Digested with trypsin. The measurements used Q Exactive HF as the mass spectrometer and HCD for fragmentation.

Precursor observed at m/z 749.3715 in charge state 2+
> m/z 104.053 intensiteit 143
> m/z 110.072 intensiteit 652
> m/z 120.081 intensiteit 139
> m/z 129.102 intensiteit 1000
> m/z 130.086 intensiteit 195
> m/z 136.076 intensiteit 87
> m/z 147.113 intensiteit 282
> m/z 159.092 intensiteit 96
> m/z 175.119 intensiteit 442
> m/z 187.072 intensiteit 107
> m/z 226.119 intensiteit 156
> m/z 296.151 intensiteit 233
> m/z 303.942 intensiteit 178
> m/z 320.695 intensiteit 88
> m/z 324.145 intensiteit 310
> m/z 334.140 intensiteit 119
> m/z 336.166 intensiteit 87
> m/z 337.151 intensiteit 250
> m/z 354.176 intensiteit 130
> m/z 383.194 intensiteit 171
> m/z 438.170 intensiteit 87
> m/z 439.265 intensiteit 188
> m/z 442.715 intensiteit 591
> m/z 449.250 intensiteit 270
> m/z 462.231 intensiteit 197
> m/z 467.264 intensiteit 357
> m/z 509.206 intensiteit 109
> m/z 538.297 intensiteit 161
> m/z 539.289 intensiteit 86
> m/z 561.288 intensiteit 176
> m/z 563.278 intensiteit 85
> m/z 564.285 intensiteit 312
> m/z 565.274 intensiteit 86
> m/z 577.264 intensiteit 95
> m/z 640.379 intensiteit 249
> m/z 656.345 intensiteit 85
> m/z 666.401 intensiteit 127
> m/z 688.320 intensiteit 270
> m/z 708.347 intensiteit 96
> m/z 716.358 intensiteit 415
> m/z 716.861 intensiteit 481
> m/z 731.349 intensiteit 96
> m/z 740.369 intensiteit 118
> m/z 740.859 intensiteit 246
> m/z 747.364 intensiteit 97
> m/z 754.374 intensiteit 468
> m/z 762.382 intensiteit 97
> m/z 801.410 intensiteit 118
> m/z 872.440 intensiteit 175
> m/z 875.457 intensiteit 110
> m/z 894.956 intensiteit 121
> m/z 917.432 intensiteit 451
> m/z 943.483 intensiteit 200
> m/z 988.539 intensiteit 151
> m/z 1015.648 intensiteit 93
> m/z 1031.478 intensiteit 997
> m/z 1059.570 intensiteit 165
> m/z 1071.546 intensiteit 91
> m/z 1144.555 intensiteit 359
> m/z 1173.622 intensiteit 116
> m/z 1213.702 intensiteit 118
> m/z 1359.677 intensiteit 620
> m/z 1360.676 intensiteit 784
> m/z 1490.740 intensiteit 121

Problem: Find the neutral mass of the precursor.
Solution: Multiplying (m/z − 1.00728) by 2 gives a neutral mass of 1496.728 Da.

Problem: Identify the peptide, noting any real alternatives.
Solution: (-17.03)-QNKINYSESLYR
Confidence: secure

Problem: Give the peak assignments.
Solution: 136.08 -> Imm-Y | 175.12 -> y1 | 336.17 -> b3-H2O | 337.15 -> b3-NH3 | 354.18 -> b3 | 439.27 -> a4 | 449.25 -> b4-H2O | 467.26 -> b4 | 538.30 -> y4 | 740.37 -> prec-H2O++ | 740.86 -> prec-NH3++ | 754.37 -> y6 | 917.43 -> y7 | 1031.48 -> y8 | 1144.56 -> y9